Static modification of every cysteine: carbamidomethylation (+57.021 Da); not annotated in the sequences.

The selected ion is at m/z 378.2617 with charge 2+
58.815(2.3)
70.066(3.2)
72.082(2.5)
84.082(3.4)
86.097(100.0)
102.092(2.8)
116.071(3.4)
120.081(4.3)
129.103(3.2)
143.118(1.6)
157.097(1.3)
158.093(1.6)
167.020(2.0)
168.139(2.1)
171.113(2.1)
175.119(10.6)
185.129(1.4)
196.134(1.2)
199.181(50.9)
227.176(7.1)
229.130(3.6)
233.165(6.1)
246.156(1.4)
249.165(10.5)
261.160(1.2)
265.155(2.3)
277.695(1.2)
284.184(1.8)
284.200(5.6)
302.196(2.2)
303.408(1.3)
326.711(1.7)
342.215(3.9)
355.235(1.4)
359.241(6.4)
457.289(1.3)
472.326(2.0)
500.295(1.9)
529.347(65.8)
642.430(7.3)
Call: LLGLLAR
Confidence: 0.85
Also possible: LIGIIAR [0.10]
The sequence fits with Ile and with Leu.
Elemental formula: C35H66N10O8
Calculated mass: 754.5065 Da
Intensity explained: 81%
Bonds covered: 6 of 6
Residues whose order the peaks leave open: none
Marked peaks, assuming the first:
58.815(2.3) "n/a"
70.066(3.2) "n/a"
72.082(2.5) "n/a"
84.082(3.4) "n/a"
86.097(100.0) "immonium L/I"
102.092(2.8) "n/a"
116.071(3.4) "n/a"
120.081(4.3) "n/a"
129.103(3.2) "n/a"
143.118(1.6) "int LG-CO"
157.097(1.3) "n/a"
158.093(1.6) "y1-NH3"
167.020(2.0) "n/a"
168.139(2.1) "n/a"
171.113(2.1) "int LG"
175.119(10.6) "y1"
185.129(1.4) "int LA"
196.134(1.2) "n/a"
199.181(50.9) "a2"
227.176(7.1) "b2"
229.130(3.6) "y2-NH3"
233.165(6.1) "n/a"
246.156(1.4) "y2"
249.165(10.5) "n/a"
261.160(1.2) "n/a"
265.155(2.3) "n/a"
277.695(1.2) "n/a"
284.184(1.8) "n/a"
284.200(5.6) "b3"
302.196(2.2) "n/a"
303.408(1.3) "n/a"
326.711(1.7) "n/a"
342.215(3.9) "y3-NH3"
355.235(1.4) "int GLLA"
359.241(6.4) "y3"
457.289(1.3) "n/a"
472.326(2.0) "y4"
500.295(1.9) "n/a"
529.347(65.8) "y5"
642.430(7.3) "y6"

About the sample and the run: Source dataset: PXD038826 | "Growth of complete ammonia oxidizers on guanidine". Sample from Candidatus Nitrospira inopinata. Proteins were cut into peptides with trypsin. Acquisition details: instrument Q Exactive HF, fragmentation HCD.